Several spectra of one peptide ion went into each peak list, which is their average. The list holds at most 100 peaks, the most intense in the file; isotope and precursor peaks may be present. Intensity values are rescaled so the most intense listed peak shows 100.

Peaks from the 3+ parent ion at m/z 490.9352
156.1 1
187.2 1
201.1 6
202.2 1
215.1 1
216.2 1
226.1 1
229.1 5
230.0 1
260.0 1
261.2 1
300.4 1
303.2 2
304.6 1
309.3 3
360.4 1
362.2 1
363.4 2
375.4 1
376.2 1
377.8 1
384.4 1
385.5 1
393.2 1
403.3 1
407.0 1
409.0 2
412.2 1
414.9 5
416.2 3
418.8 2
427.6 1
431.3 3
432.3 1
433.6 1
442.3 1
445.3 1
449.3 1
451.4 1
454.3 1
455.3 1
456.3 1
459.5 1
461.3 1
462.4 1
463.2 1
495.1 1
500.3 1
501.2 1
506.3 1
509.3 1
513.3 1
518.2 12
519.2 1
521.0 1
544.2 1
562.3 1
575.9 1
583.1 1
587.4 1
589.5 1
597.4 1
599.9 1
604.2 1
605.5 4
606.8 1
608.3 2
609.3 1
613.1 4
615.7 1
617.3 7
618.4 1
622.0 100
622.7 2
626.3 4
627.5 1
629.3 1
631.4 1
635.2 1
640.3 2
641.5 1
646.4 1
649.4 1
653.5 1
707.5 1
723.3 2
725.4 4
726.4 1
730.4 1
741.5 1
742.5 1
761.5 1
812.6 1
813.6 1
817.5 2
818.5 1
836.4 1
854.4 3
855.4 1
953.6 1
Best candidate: DIPQSVTIVSQQR 0.99
Elemental formula: C62H107N19O22
Protein match: Hydroxamate siderophore receptor FhuE (fhuE, P16869)
Location: 77-89
Species: Escherichia coli
Annotated peaks: 622.0 [y11^2+]; 518.2 [y4]; 617.3 [y5]; 201.1 [a2]; 229.1 [b2]; 431.3 [y3]; 416.2 [y7^2+]; 309.3 [y5^2+]; 854.4 [b8]; 303.2 [y2]; 640.3 [b6]; 723.3 [b7-H2O]; 618.4 [y5 13C]; 519.2 [y4 13C]; 855.4 [b8 13C]; 432.3 [y3 13C]

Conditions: Organism: Escherichia coli. MS2 fragmentation method: CID. Fragment m/z values are accurate only to about 0.5.